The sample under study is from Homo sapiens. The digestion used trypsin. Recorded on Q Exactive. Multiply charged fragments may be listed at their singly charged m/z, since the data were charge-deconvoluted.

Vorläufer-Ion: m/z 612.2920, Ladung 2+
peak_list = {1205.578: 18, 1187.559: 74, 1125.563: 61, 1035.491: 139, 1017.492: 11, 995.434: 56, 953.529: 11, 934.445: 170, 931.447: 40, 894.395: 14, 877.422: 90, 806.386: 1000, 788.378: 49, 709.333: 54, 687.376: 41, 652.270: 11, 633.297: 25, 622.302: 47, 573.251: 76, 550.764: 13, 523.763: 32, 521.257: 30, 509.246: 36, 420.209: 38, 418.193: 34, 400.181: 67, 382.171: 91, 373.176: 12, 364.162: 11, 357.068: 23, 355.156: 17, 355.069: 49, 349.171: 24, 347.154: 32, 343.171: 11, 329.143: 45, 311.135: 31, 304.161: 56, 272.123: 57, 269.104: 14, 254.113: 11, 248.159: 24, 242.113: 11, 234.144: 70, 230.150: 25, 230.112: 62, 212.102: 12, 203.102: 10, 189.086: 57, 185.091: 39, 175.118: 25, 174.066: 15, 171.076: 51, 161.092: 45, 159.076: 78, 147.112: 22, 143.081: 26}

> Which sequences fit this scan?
{"STTGAPSTTADSK": "high, 99%"}

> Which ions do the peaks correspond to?
y1 (147.112), internal TG (159.076), a2 (161.092), b2-H2O (171.076), internal PS (185.091), b2 (189.086), internal TT (203.102), internal TGA-H2O (212.102), internal TGA (230.112), y2 (234.144), b3-H2O (272.123), b4-H2O (329.143), b4 (347.154), y3 (349.171), b5-H2O (400.181), b5 (418.193), y4 (420.209), y11-H2O^2 (509.246), y5 (521.257), internal PSTTAD (573.251), y6 (622.302), y7 (709.333), y8-H2O (788.378), y8 (806.386), y9 (877.422), y10 (934.445), y11 (1035.491)